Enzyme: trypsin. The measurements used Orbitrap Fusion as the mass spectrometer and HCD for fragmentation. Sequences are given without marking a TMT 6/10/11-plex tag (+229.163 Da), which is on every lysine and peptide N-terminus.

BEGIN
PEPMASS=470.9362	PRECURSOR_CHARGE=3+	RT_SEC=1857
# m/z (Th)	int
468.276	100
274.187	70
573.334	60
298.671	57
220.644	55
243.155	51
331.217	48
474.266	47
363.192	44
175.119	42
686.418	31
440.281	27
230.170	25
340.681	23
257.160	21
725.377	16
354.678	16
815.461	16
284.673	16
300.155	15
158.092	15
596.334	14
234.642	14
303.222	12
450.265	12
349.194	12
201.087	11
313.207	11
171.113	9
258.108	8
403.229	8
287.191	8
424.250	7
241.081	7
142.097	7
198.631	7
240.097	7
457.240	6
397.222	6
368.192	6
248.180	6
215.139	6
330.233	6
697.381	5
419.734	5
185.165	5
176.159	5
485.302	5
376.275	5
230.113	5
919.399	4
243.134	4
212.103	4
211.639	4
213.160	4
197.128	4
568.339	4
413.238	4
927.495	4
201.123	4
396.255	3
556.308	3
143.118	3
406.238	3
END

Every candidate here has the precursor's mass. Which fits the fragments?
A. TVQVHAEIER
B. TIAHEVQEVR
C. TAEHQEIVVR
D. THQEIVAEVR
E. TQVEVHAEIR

Which one? D, THQEIVAEVR.

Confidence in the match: 0.99
Fragment annotation: b2 468.276; y2 274.187; y5 573.334; b3^2 298.671; b1 331.217; y4 474.266; b4^2 363.192; y1 175.119; y6 686.418; a2 440.281; whole tag 230.170; y2-17 257.160; b4 725.377; b4-17^2 354.678; y7 815.461; VAE internal 300.155; y1-17 158.092; b3 596.334; b2^2 234.642; a1 303.222; b2-18 450.265; AE internal 201.087; VA internal 171.113; QE internal 258.108; y3 403.229; QE-18 internal 240.097; y4-17 457.240; EI-28 internal 215.139; a4 697.381; b5^2 419.734; IV-28 internal 185.165; QE-28 internal 230.113; EI internal 243.134; IV internal 213.160; a3 568.339; EIVA internal 413.238; y5-17 556.308; VA-28 internal 143.118